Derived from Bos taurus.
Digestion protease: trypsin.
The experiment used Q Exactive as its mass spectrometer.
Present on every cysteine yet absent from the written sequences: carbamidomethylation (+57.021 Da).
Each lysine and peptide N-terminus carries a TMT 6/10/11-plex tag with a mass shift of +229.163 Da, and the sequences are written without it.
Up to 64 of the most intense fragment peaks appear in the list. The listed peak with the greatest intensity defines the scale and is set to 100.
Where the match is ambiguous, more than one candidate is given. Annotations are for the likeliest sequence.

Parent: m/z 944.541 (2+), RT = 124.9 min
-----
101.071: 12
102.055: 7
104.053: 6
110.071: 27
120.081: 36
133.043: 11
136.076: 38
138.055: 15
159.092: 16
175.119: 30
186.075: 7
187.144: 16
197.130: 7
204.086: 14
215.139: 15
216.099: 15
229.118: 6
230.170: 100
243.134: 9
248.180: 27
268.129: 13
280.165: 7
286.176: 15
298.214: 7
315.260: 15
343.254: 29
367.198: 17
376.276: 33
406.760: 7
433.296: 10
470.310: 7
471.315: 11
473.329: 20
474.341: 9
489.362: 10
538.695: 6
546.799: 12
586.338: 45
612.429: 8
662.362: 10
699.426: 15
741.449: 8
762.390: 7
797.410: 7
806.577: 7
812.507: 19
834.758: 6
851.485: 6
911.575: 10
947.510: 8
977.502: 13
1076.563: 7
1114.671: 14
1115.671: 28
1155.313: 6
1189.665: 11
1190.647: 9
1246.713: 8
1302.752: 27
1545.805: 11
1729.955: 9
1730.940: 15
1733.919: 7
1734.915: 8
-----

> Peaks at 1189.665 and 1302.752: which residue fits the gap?
Gap: 113.087 | Match: leucine or isoleucine (L/I) | Residue mass: 113.084

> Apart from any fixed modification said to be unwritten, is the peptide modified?
No modification to report.

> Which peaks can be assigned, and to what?
175.119 y1 +R; 662.362 y6; 977.502 y9 +SVE; 1076.563 y10 +V; 1189.665 y11 +L; 1302.752 y12 +I; 1545.805 y14 +QD; 343.254 b1 +L; 471.315 b2 +Q; 586.338 b3 +D; 699.426 b4 +I; 812.507 b5 +L; 911.575 b6 +V; 315.260 a1; 286.176 int(VSV); 101.071 imm. Q; 102.055 imm. E; 104.053 imm. M; 230.170 intact tag

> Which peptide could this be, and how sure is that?
1. LQDILVSVESMVIGR (prob. 0.99)

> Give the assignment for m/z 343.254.
m/z 343.254, ion b1, the first residue (L), charge 1+.

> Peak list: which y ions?
y1, y6, y9, y10, y11, y12 and y14.

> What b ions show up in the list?
b1, b2, b3, b4, b5 and b6.